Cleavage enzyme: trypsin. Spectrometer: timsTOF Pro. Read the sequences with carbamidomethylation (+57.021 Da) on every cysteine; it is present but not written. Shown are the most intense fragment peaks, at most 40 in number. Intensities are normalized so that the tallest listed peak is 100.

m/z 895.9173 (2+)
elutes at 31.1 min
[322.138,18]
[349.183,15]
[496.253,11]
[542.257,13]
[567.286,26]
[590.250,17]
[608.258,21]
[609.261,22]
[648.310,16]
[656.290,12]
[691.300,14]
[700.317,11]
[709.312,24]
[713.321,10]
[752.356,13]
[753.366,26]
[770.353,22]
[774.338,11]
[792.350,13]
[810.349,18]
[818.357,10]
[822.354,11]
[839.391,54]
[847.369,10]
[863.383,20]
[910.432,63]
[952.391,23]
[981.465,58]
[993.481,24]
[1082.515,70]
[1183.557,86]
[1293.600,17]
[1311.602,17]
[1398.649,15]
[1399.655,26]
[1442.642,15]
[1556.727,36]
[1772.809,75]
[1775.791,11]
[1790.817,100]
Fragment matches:
- 322.138: b3
- 349.183: y3
- 496.253: y4
- 567.286: y5
- 590.250: b6-H2O
- 608.258: b6
- 691.300: b7-H2O
- 709.312: b7
- 752.356: y7
- 770.353: y16-NH3 2+
- 792.350: b8-H2O
- 810.349: b8
- 822.354: y8-NH3
- 839.391: y8
- 863.383: b9-H2O
- 910.432: y9
- 981.465: y10
- 1082.515: y11
- 1183.557: y12
- 1293.600: y13-H2O
- 1311.602: y13
- 1398.649: y14
- 1442.642: b15
- 1556.727: y16
- 1790.817: precursor
Proposed peptide: AYSASQTTAASNAAFSSR
Probability: 99%
PTMs: none
Formula: C74H115N23O29
Calculated monoisotopic mass: 1789.8231 Da
Precursor error: -1.7 ppm
Cleavages seen: 13 of 17
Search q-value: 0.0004
Observed mass: 1789.820 Da